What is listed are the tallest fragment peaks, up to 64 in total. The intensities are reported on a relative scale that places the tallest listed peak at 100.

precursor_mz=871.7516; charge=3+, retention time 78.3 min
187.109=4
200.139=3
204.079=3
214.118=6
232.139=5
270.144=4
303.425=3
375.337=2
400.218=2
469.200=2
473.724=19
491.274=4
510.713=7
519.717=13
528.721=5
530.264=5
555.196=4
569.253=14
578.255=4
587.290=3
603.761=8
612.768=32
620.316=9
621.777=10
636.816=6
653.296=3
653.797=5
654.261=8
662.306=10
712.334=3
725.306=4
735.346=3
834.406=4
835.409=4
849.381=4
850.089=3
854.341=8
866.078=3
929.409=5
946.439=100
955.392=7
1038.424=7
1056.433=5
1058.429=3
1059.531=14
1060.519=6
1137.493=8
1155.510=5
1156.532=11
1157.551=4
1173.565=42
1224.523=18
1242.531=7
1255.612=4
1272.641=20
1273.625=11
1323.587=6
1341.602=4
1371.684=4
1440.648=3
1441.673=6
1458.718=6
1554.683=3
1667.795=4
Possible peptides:
* C(cam)AADHVAETTVSVVNLPNDEMKGR - 0.99
Molecular formula: C107H177N33O39S2; Calculated mass: 2612.2323 Da; Protein match: Ribonuclease Y (rny, A0ABN3Z8I5); Protein positions: 201-224; Species: Bacillus atrophaeus; Residues the ladder does not order: C1-H5, M21-K22, G23-R24
Fragment annotation: int VS (187.109), a2+ (204.079), int VN (214.118), y2+ (232.139), int SVVN (400.218), b9-H2O++ (469.200), y8++ (473.724), y4+ (491.274), b10-H2O++ (519.717), b10++ (528.721), y9++ (530.264), b5+ (555.196), b11-H2O++ (569.253), b11++ (578.255), y10++ (587.290), b12-H2O++ (612.768), y5+ (620.316), b12++ (621.777), y11++ (636.816), b6+ (654.261), b13-H2O++ (662.306), b7+ (725.306), y6+ (735.346), b16++ (834.406), y7+ (849.381), b8+ (854.341), parent-NH3+++ (866.078), y8-NH3+ (929.409), y8+ (946.439), b9+ (955.392), b10-H2O+ (1038.424), b10+ (1056.433), y9+ (1059.531), b11-H2O+ (1137.493), b11+ (1155.510), y10-NH3+ (1156.532), y10+ (1173.565), b12-H2O+ (1224.523), b12+ (1242.531), y11-NH3+ (1255.612), y11+ (1272.641), b13-H2O+ (1323.587), b13+ (1341.602), y12+ (1371.684), y13+ (1458.718), b16+ (1667.795)

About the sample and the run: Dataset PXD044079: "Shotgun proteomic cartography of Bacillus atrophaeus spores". Organism: Bacillus atrophaeus ATCC 9372. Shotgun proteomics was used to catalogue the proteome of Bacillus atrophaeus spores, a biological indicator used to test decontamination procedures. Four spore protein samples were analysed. The peptides result from digestion with trypsin. MS/MS acquired on Q Exactive HF.